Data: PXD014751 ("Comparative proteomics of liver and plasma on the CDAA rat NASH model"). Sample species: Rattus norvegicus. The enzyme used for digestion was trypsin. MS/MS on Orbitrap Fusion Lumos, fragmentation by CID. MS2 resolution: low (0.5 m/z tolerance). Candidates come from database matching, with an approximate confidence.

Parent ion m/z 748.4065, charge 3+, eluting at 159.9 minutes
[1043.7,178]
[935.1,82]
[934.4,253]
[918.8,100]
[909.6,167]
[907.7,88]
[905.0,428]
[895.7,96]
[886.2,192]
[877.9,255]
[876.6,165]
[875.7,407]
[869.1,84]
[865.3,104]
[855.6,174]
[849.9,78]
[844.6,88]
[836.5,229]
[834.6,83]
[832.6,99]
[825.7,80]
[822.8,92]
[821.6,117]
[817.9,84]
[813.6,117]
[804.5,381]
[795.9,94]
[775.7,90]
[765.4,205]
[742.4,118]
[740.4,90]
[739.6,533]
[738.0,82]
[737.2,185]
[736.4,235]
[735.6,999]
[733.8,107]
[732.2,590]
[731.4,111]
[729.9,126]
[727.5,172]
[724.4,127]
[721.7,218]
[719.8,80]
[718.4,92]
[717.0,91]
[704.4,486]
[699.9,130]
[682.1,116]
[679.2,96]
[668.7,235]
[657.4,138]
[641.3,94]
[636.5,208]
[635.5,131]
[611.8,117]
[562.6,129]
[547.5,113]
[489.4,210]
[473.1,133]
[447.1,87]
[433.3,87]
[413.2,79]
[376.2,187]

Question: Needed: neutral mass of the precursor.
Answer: The value is 2242.198 Da, the product of (m/z − 1.00728) and 3.

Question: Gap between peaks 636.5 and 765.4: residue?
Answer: Between the peaks lies a gap of 128.9, matching glutamate (E), for which the residue mass is 129.0.

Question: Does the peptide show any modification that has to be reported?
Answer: Yep: a TMT 6/10/11-plex tag on the N-terminus and a TMT 6/10/11-plex tag on K17.

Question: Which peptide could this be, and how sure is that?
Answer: [+229.1629]-IGEIGGHAEENAAEFLK[+229.1629], near certain

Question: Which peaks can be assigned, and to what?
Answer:
| m/z | ion |
|---|---|
| 489.4 | y2 +LK[+229.1629] |
| 636.5 | y3 +F |
| 765.4 | y4 +E |
| 836.5 | y5 +A |
| 907.7 | y6 +A |
| 547.5 | b9(2+) |
| 611.8 | b10(2+) +E |
| 704.4 | b12(2+) +NA |
| 739.6 | b13(2+) +A |
| 804.5 | b14(2+) +E |
| 877.9 | b15(2+) +F |
| 934.4 | b16(2+) +L |
| 735.6 | y11-H2O(2+) |

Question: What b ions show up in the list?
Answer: b9, b10, b12, b13, b14, b15 and b16.

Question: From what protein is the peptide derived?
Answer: Succinate--CoA ligase [ADP/GDP-forming] subunit alpha, mitochondrial (Suclg1, P13086), residues 255 to 271.

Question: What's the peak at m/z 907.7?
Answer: The peak at m/z 907.7 belongs to y6, i.e. the last 6 residues (AAEFLK), charge 1+.

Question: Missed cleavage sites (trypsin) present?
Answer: Zero.